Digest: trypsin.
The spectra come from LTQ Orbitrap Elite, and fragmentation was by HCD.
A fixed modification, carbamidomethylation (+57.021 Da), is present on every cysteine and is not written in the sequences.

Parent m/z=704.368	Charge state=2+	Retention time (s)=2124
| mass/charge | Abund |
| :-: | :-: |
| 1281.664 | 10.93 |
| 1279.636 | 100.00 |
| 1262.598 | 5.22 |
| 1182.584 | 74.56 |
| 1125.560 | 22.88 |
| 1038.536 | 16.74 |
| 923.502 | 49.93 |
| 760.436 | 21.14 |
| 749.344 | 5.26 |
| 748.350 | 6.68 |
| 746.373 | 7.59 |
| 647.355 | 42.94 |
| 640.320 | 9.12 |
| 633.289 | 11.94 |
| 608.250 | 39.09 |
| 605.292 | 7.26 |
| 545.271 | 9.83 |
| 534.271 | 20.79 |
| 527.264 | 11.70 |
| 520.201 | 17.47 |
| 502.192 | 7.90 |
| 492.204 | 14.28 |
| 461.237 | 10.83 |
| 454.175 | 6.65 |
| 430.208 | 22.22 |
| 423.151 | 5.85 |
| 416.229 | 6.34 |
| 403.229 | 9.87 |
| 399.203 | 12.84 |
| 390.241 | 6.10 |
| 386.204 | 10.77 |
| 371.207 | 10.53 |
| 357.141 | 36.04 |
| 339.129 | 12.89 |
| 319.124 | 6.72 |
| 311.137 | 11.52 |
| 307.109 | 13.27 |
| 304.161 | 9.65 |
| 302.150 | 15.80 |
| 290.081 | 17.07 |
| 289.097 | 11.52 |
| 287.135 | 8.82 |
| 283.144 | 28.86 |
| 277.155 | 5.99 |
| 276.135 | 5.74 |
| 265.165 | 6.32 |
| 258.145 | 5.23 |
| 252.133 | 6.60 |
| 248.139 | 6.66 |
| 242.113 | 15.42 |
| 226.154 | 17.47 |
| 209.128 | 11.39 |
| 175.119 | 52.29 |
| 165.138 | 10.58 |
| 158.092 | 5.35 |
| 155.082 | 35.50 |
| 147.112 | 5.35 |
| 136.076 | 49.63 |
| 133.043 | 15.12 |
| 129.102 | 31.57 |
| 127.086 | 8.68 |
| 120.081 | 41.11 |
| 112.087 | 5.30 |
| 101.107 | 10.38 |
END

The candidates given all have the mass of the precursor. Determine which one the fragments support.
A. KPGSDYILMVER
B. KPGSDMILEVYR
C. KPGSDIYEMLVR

Option A, KPGSDYILMVER. The b and y ion matches total 13 for A, 8 for B and 9 for C.

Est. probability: 99%
Fragment assignments: 1279.636 is y(11)+ | 1182.584 is y(10)+ | 175.119 is y(1)+ | 923.502 is y(7)+ | 136.076 is immonium Y | 647.355 is y(5)+ | 357.141 is int(PGSD) | 155.082 is int(PG) | 1125.560 is y(9)+ | 760.436 is y(6)+ | 534.271 is y(4)+ | 226.154 is b(2)+ | 520.201 is int(PGSDY) | 1038.536 is y(8)+ | 242.113 is int(PGS) | 633.289 is int(PGSDYI) | 209.128 is b(2)-NH3+ | 386.204 is y(3)-NH3+ | 101.107 is a(1)+ | 403.229 is y(3)+ | 304.161 is y(2)+ | 640.320 is y(11)++ | 287.135 is y(2)-NH3+ | 127.086 is int(PG-CO) | 265.165 is b(3)-H2O+ | 390.241 is int(YIL) | 277.155 is int(YI) | 423.151 is int(GSDY) | 158.092 is y(1)-NH3+ | 112.087 is immonium R-NH3 | 1262.598 is y(11)-NH3+